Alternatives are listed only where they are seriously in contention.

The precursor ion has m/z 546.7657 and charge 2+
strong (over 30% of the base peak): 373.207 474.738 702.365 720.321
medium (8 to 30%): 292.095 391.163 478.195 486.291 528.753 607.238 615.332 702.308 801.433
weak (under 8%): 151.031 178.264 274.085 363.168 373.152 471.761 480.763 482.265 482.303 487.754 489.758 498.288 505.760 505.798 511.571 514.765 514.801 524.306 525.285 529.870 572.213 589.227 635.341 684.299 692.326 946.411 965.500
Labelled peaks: 274.085 (b3-H2O), 292.095 (b3), 363.168 (a4), 373.152 (b4-H2O), 373.207 (y3), 391.163 (b4), 474.738 (y8(2+)), 478.195 (b5), 486.291 (y4), 514.765 (precursor-CH4SO(2+)), 589.227 (b6-H2O), 607.238 (b6), 615.332 (y5), 692.326 (a7), 702.308 (b7-H2O), 702.365 (y6), 720.321 (b7), 801.433 (y7), 946.411 (b9)
Proposed peptides:
  GSM[Oxidation]VSEIPEK (0.99)
Chemical formula: C45H77N11O18S; Mass error: -0.0 ppm; Explained intensity: 84%; Cleavages seen: 7 of 9; Measured neutral mass: 1091.517 Da; Order not fixed by the main ion series: G1-S2, P8-E9

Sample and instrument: Sample organism: Homo sapiens. Recorded for this sample: extract: HLA ligand immunoaffinity purification; method: Orbitrap Fusion Lumos DDA. The samples were not digested with a protease. Fragmentation | CID.